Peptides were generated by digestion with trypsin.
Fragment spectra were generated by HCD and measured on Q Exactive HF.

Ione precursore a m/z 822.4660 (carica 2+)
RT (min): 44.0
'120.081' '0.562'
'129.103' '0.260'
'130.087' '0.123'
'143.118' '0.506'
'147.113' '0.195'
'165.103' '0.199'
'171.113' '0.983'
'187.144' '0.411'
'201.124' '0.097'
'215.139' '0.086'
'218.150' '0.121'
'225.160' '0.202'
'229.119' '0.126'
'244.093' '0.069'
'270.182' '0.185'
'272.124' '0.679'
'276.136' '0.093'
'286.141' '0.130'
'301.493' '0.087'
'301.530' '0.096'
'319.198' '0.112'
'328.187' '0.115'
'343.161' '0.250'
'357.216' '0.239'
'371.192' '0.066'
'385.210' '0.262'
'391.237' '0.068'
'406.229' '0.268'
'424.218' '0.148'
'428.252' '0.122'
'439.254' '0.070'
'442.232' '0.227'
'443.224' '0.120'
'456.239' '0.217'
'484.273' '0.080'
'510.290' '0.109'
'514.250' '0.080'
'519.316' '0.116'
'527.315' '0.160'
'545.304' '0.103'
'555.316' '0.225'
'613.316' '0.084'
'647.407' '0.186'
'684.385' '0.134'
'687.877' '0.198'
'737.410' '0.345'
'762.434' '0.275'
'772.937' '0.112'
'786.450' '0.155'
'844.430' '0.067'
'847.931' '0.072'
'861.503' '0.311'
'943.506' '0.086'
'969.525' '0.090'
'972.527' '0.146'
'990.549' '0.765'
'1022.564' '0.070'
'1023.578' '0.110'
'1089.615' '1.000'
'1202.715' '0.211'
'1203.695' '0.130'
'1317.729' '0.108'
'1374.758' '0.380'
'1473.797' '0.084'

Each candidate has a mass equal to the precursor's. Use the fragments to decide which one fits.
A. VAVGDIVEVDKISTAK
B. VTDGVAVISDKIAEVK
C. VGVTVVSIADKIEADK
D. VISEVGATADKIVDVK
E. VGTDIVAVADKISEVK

The answer is VAVGDIVEVDKISTAK, option A. Match counts for b and y ions: 22 for A, 3 for B, 4 for C, 2 for D and 2 for E.

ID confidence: confident, 99%
Fragment assignments:
129.103 y1-H2O
130.087 y1-NH3
143.118 a2
147.113 y1
171.113 b2
201.124 y2-NH3
218.150 y2
229.119 int DI
270.182 b3
272.124 int VGD
286.141 int GDI
319.198 y3
328.187 int DIV
343.161 int AVGD
357.216 int DKI
385.210 int VGDI
406.229 y4
424.218 b5-H2O
442.232 b5
519.316 y5
527.315 a6
545.304 y10 2+
555.316 b6
647.407 y6
687.877 y13 2+
737.410 y14 2+
762.434 y7
772.937 y15 2+
861.503 y8
972.527 y9-H2O
990.549 y9
1089.615 y10
1202.715 y11
1317.729 y12
1374.758 y13
1473.797 y14